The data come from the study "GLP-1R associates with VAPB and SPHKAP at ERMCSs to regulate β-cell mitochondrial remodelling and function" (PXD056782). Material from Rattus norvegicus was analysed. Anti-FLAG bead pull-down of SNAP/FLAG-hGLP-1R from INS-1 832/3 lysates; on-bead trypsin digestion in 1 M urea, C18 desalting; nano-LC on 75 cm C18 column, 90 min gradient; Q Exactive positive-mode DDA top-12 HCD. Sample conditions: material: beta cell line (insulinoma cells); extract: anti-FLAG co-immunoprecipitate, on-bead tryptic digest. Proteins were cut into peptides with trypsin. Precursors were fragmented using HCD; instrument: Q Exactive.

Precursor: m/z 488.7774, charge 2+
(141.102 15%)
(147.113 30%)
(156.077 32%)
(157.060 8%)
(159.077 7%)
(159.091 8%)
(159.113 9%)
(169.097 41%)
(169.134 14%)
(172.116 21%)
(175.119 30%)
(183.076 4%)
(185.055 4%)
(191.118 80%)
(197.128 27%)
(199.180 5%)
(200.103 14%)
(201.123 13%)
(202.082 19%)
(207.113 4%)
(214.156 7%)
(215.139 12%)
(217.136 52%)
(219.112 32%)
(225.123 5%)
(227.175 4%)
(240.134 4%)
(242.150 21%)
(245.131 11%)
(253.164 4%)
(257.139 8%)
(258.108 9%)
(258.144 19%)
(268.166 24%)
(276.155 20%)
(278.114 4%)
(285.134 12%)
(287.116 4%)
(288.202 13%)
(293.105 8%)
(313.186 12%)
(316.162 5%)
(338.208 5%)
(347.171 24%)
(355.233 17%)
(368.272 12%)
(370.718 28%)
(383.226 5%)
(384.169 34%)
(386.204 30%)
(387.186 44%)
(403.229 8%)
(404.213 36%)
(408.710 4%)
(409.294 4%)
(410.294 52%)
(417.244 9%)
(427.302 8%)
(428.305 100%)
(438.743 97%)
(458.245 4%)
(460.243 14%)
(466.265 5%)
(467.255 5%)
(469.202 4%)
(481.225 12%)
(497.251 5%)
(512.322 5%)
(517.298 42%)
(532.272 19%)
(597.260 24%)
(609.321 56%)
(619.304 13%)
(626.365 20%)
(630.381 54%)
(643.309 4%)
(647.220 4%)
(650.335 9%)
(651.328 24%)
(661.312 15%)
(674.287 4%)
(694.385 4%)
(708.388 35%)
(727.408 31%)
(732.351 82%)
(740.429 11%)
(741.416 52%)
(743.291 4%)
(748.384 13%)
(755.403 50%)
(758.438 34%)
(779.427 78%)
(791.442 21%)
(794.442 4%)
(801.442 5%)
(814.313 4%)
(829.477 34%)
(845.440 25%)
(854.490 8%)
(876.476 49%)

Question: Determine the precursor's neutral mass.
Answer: Multiplying (m/z − 1.00728) by 2 gives a neutral mass of 975.540 Da.

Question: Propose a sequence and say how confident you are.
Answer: FAQLIQEK, probability 0.99

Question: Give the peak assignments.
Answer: {"191.118": "a2", "630.381": "y5", "741.416": "y6-17", "387.186": "y3-17", "517.298": "y4", "404.213": "y3", "758.438": "y6", "829.477": "y7", "219.112": "b2", "386.204": "y3-18", "147.113": "y1", "370.718": "y6-18^2", "347.171": "b3", "276.155": "y2", "258.144": "y2-18", "355.233": "internal QLI", "313.186": "internal AQL", "740.429": "y6-18"}
Looks chimeric with: MLAEDELR/2 at m/z 488.74, with y1 175.119, b2 245.131, y2 288.202, y3 417.244, y4 532.272, y5 661.312, y6 732.351, y7 845.440